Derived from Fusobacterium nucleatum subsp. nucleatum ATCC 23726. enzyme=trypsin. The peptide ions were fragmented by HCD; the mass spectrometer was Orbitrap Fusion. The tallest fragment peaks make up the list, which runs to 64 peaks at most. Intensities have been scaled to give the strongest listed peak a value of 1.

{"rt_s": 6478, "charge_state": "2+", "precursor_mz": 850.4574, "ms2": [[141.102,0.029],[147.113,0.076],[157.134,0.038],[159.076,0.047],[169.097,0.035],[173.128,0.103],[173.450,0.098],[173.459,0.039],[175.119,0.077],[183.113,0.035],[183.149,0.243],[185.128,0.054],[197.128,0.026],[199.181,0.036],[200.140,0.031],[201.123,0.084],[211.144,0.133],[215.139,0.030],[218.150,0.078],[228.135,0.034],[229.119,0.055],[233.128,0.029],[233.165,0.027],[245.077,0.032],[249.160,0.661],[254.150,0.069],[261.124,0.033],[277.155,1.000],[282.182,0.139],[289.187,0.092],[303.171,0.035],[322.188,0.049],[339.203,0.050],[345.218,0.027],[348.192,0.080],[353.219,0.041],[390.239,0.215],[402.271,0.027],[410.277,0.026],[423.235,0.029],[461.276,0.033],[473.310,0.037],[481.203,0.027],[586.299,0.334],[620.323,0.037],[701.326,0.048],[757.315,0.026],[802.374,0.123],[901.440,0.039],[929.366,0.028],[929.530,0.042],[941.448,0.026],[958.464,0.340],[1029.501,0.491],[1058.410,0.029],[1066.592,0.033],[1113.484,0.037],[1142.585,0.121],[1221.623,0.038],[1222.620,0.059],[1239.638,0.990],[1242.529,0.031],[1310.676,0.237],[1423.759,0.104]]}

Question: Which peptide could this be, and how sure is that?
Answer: IYIAPIAGVTDYTFR
Est. probability: 0.99

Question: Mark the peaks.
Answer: internal AP-CO 141.102; internal IA-CO 157.134; internal AP 169.097; internal VT-CO 173.128; y1+ 175.119; internal VT-H2O 183.113; internal PI-CO 183.149; internal IA 185.128; internal VT 201.123; internal PI 211.144; internal AGV 228.135; a2+ 249.160; b2+ 277.155; internal IAP 282.182; y2+ 322.188; internal PIAG 339.203; internal YIA 348.192; internal APIA 353.219; b3+ 390.239; y3+ 423.235; b4+ 461.276; y4+ 586.299; y11++ 620.323; y5+ 701.326; y6+ 802.374; y7+ 901.440; y8+ 958.464; y9+ 1029.501; y10+ 1142.585; y11-H2O+ 1221.623; y11-NH3+ 1222.620; y11+ 1239.638; y12+ 1310.676; y13+ 1423.759

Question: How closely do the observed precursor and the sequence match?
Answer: Computed m/z 850.4563, giving +1.3 ppm error.

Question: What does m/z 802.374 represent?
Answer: The identity of the m/z 802.374 peak is y6+: the last 6 residues (TDYTFR), charge 1+.